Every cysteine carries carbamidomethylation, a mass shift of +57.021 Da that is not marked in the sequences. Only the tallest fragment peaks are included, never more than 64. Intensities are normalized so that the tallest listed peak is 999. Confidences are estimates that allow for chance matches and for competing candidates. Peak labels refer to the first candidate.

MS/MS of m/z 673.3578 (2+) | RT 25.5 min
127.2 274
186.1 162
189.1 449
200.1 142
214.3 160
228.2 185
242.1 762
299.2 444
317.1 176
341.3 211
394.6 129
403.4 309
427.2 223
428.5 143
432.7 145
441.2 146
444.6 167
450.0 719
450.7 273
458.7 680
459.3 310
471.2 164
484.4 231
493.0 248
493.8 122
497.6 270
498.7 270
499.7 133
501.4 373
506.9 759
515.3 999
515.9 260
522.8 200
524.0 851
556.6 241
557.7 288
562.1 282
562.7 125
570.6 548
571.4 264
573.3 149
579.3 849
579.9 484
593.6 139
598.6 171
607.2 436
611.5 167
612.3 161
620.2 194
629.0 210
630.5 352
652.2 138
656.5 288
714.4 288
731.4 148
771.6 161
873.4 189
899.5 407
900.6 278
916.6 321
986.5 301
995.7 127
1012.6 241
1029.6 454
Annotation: {"y2": 189.1, "y3": 317.1, "b5": 573.3, "b7": 731.4, "b9": 916.6, "b10": 1029.6, "b10++": 515.3, "b11++": 579.3, "y3-H2O": 299.2, "b4-NH3": 427.2, "b7-NH3": 714.4, "b10-NH3": 1012.6}
What it could be:
- KSGK[Carbamyl]ESAGQLQVA: 30%
- [Carbamyl]-KSGKESAGQLQVA: 30%
- K[Carbamyl]SGKESAGQLQVA: 25%
Neutral mass: 1344.701 Da

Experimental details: Derived from Methylorubrum extorquens PA1. Experimental condition: strain: PA1; material: bacterial cells. Proteins were cut into peptides with trypsin. Instrument: Orbitrap Fusion (fragmentation by HCD). Expect fragment mass errors of up to 0.5 m/z.